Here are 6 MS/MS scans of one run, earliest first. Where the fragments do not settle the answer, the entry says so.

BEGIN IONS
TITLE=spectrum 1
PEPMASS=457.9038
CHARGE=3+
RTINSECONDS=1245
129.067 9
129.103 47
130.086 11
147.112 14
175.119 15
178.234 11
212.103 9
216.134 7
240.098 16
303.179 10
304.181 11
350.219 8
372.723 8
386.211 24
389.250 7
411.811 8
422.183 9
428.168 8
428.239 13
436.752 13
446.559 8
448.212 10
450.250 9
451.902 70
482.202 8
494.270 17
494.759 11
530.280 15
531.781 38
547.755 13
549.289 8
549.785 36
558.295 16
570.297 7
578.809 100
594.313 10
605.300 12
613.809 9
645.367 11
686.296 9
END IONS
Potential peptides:
  QQQDQVDRNIK: high
Modifications: none
Molecular formula: C55H94N20O21
Bonds covered: 6 of 10
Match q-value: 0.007
Measured neutral mass: 1370.690 Da
Residues the ladder does not order: D7-I10
Interpreted peaks:
* 147.112 = y1
* 645.367 = y5
* 372.723 = y6(2+)
* 436.752 = y7(2+)
* 494.270 = y8(2+)
* 558.295 = y9(2+)
* 129.103 = y1-18
* 130.086 = y1-17
* 428.239 = y7-17(2+)
* 549.289 = y9-18(2+)
* 549.785 = y9-17(2+)
* 613.809 = y10-17(2+)
* 240.098 = b2-17
* 482.202 = b4-18
* 547.755 = b9-18(2+)
* 451.902 = precursor-18(3+)

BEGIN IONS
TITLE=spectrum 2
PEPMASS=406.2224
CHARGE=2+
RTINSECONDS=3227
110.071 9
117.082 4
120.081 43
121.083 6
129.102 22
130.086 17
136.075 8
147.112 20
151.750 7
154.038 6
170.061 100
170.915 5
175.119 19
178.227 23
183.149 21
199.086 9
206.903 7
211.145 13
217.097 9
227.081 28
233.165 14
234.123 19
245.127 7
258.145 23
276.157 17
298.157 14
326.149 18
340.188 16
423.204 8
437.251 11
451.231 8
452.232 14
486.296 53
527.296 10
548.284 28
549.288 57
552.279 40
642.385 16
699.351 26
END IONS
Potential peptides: not identified
Measured neutral mass: 810.430 Da

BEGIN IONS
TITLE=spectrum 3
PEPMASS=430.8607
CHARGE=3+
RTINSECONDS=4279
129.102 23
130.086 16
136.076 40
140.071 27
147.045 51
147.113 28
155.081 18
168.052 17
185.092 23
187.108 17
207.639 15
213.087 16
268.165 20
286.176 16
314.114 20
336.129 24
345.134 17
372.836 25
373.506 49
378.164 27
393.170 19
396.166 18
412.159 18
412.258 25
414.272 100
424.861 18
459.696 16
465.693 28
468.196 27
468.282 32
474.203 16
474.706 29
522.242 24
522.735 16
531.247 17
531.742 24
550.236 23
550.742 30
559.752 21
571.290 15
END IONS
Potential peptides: none found
Measured neutral mass: 1289.560 Da

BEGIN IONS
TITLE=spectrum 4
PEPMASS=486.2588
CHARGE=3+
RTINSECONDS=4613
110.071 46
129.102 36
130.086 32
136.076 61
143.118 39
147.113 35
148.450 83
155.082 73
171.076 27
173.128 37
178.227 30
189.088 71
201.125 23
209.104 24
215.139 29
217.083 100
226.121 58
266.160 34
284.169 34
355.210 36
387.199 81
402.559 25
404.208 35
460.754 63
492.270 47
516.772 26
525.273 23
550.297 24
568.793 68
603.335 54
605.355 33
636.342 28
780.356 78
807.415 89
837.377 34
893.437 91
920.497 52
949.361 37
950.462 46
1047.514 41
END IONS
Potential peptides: unknown
Measured neutral mass: 1455.755 Da

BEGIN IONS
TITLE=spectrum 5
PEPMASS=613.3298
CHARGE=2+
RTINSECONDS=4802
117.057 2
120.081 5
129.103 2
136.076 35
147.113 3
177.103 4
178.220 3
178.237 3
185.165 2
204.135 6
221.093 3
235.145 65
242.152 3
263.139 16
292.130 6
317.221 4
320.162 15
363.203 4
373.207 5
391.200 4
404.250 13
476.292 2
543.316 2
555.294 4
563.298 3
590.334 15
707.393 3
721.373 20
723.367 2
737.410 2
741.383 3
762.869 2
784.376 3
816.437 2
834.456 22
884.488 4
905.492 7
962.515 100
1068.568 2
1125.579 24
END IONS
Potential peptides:
  VYGALMWSLGK via the M+1 peak: high
Modifications: none
Molecular formula: C58H89N13O14S
Bonds covered: 10 of 10
Measured neutral mass: 1224.645 Da (M+1 peak)
Residues the ladder does not order: none
Interpreted peaks:
* 147.113 = y1
* 204.135 = y2
* 317.221 = y3
* 404.250 = y4
* 590.334 = y5
* 721.373 = y6
* 834.456 = y7
* 905.492 = y8
* 962.515 = y9
* 1125.579 = y10
* 563.298 = y10(2+)
* 263.139 = b2
* 320.162 = b3
* 391.200 = b4
* 129.103 = y1-18
* 816.437 = y7-18
* 235.145 = a2
* 363.203 = a4
* 221.093 = internal YG
* 242.152 = internal GAL
* 292.130 = internal YGA
* 136.076 = imm(Y)

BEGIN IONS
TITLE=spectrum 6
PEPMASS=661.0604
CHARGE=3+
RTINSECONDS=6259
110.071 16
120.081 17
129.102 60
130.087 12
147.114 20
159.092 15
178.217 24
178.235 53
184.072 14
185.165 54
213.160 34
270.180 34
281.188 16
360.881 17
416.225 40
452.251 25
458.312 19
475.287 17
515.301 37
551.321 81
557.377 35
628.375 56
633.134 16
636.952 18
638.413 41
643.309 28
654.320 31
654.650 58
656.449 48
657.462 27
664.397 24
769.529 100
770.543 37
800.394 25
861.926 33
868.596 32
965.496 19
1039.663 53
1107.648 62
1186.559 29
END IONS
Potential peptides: not identified
Measured neutral mass: 1980.159 Da

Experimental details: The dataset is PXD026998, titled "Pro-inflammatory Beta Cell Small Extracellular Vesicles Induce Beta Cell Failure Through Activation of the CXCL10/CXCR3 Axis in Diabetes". The material is from Mus musculus. Proteins were subjected to digestion with trypsin. Setup: Orbitrap Fusion Lumos, HCD.